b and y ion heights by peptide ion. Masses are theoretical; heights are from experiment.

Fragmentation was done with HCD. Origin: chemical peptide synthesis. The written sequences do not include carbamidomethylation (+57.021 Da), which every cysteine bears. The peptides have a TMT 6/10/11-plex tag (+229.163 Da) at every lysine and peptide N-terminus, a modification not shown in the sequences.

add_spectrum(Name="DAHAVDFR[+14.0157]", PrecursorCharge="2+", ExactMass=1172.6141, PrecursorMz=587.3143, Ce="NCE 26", masses=[189.1346, 336.2030, 345.1971, 416.2343, 419.7165, 493.2507, 550.2984, 553.2932, 621.3355, 624.3303, 723.3987, 758.3944, 829.4315, 838.4257, 985.4941], heights=[6, 100, 6, 3, 3, 2, 7, 3, 2, 3, 1, 2, 5, 74, 3], label=["y1", "y2", "b1", "b2", "b6²⁺", "b7²⁺", "y4", "b3", "y5", "b4", "b5", "y6", "y7", "b6", "b7"])

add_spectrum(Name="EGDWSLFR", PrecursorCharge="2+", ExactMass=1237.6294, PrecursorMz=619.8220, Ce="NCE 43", masses=[175.1190, 322.1874, 359.2128, 416.2343, 435.2714, 522.3035, 531.2612, 708.3828, 717.3405, 804.3726, 823.4097, 880.4312, 917.4566], heights=[91, 14, 19, 9, 7, 7, 100, 72, 28, 48, 2, 14, 9], label=["y1", "y2", "b1", "b2", "y3", "y4", "b3", "y5", "b4", "b5", "y6", "y7", "b6"])

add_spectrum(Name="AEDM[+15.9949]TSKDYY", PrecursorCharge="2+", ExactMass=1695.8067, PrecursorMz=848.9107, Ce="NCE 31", masses=[301.2073, 430.2499, 545.2769, 619.3286, 676.8420, 758.3737, 817.4293, 904.4614, 1005.5090, 1152.5444, 1396.6140], heights=[4, 5, 15, 2, 13, 3, 100, 9, 3, 3, 1], label=["b1", "b2", "b3", "b7²⁺", "b8²⁺", "b9²⁺", "y4", "y5", "y6", "y7", "y9"])

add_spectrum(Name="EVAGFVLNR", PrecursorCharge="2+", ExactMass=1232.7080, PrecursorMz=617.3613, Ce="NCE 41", masses=[175.1190, 289.1619, 359.2128, 402.2459, 458.2812, 501.3144, 529.3184, 586.3398, 648.3828, 705.4042, 733.4082, 776.4413, 832.4766, 875.5098, 945.5607], heights=[69, 11, 66, 9, 29, 10, 24, 93, 4, 61, 100, 20, 35, 30, 4], label=["y1", "y2", "b1", "y3", "b2", "y4", "b3", "b4", "y5", "y6", "b5", "y7", "b6", "y8", "b7"])

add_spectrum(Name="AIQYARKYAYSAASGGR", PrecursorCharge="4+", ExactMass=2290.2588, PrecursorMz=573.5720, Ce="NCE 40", masses=[175.1190, 232.1404, 289.1619, 301.2073, 376.1939, 414.2914, 447.2310, 466.7794, 518.2681, 542.3500, 592.0066, 605.3002, 615.6856, 639.3647, 680.3646, 687.3825, 705.4133, 706.3896, 768.3635, 776.4504, 839.4006, 1002.4639], heights=[100, 8, 15, 48, 38, 51, 41, 18, 42, 70, 38, 68, 23, 18, 15, 10, 31, 32, 40, 8, 17, 17], label=["y1", "y2", "y3", "b1", "y4", "b2", "y5", "b6²⁺", "y6", "b3", "b11³⁺", "y7", "b12³⁺", "b13³⁺", "y11²⁺", "b15³⁺", "b4", "b16³⁺", "y8", "b5", "y9", "y10"])

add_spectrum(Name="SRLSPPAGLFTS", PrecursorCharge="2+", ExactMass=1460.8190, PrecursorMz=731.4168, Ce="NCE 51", masses=[106.0499, 207.0975, 317.2022, 434.2661, 469.7847, 473.3033, 498.2954, 586.3874, 673.4194, 789.4141, 867.5250, 938.5621, 995.5836], heights=[9, 32, 27, 100, 48, 61, 36, 14, 23, 5, 5, 25, 57], label=["y1", "y2", "b1", "b6²⁺", "b7²⁺", "b2", "b8²⁺", "b3", "b4", "y8", "b6", "b7", "b8"])

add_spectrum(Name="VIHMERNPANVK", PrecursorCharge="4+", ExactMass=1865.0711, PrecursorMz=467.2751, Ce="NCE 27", masses=[238.1757, 290.1944, 329.2386, 355.7147, 370.5411, 376.2757, 402.8920, 426.5710, 442.3227, 464.5854, 475.3441, 475.5925, 497.6082, 498.2865, 514.3141, 555.3080, 578.8354, 589.3871, 639.3529, 644.3557, 696.3744], heights=[7, 34, 8, 4, 23, 100, 27, 82, 42, 58, 34, 8, 7, 7, 7, 49, 30, 68, 27, 61, 52], label=["y2²⁺", "b3²⁺", "b1", "b4²⁺", "b7³⁺", "y1", "b8³⁺", "b9³⁺", "b2", "b10³⁺", "y2", "y10³⁺", "b11³⁺", "b6²⁺", "y7²⁺", "b7²⁺", "y8²⁺", "y3", "b9²⁺", "y9²⁺", "b10²⁺"])

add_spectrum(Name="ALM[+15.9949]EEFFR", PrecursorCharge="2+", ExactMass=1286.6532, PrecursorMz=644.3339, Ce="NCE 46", masses=[175.1190, 301.2073, 322.1874, 414.2914, 469.2558, 561.3268, 598.2984, 690.3694, 727.3409, 819.4120], heights=[100, 81, 15, 59, 41, 7, 23, 7, 5, 2], label=["y1", "b1", "y2", "b2", "y3", "b3", "y4", "b4", "y5", "b5"])

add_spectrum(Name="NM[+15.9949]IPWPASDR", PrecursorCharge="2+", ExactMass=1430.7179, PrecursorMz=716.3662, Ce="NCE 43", masses=[175.1190, 290.1459, 344.2131, 366.1772, 377.1779, 448.2150, 491.2485, 545.2678, 604.3326, 731.3471, 828.3999, 887.4647, 941.4839], heights=[100, 10, 82, 2, 7, 4, 31, 34, 11, 5, 46, 2, 8], label=["y1", "y2", "b1", "y6²⁺", "y3", "y4", "b2", "y5", "b3", "y6", "y7", "b5", "y8"])

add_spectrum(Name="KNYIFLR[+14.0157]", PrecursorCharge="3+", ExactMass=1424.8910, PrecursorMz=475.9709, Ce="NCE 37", masses=[189.1346, 294.2177, 302.2187, 351.2392, 432.7708, 449.2871, 489.3128, 562.3712, 562.8470, 587.4281, 619.3891, 701.4710, 725.4344, 839.4774, 864.5344, 977.6184, 1124.6869], heights=[100, 16, 7, 27, 74, 26, 81, 21, 70, 2, 16, 2, 9, 17, 3, 2, 2], label=["y1", "b1²⁺", "y2", "b2²⁺", "b3²⁺", "y3", "b4²⁺", "y4", "b5²⁺", "b1", "b6²⁺", "b2", "y5", "y6", "b3", "b4", "b5"])